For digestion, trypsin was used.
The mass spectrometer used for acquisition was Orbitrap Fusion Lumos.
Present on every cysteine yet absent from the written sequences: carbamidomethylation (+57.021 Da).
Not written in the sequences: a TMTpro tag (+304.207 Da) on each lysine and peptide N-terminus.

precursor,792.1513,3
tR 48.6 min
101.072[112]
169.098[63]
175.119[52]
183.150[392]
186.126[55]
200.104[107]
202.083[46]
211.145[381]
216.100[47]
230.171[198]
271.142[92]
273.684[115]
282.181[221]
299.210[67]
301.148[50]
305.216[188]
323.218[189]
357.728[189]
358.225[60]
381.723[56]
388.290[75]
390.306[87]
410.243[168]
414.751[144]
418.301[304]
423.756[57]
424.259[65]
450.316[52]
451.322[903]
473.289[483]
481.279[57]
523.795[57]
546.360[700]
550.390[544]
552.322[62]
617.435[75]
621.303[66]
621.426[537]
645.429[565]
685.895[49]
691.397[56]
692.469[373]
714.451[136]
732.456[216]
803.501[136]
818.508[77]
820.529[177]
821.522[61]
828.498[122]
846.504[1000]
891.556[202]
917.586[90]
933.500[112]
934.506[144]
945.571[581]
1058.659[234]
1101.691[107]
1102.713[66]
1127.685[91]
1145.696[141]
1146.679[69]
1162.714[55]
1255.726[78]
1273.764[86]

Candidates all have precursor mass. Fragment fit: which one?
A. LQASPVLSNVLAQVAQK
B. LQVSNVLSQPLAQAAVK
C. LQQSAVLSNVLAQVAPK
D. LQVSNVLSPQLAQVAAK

Option B. Ion types: b and y; matched: 3 for A, 16 for B, 4 for C and 12 for D.

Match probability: 0.99
Peak annotations:
immonium Q: 101.072
internal PL-CO: 183.150
internal AQ: 200.104
internal SN: 202.083
internal PL: 211.145
internal SQ: 216.100
internal AQA: 271.142
internal PLA: 282.181
whole tag: 305.216
a1: 390.306
internal QPLA: 410.243
b1: 418.301
y1: 451.322
internal PLAQA: 481.279
b2: 546.360
y2: 550.390
a3: 617.435
y3: 621.426
b3: 645.429
y4: 692.469
b4-H2O: 714.451
b4: 732.456
y5-NH3: 803.501
a5: 818.508
y5: 820.529
b5-H2O: 828.498
b5: 846.504
y6: 891.556
b6: 945.571
b7: 1058.659
y8: 1101.691
b8-H2O: 1127.685
b8: 1145.696
b9-H2O: 1255.726
b9: 1273.764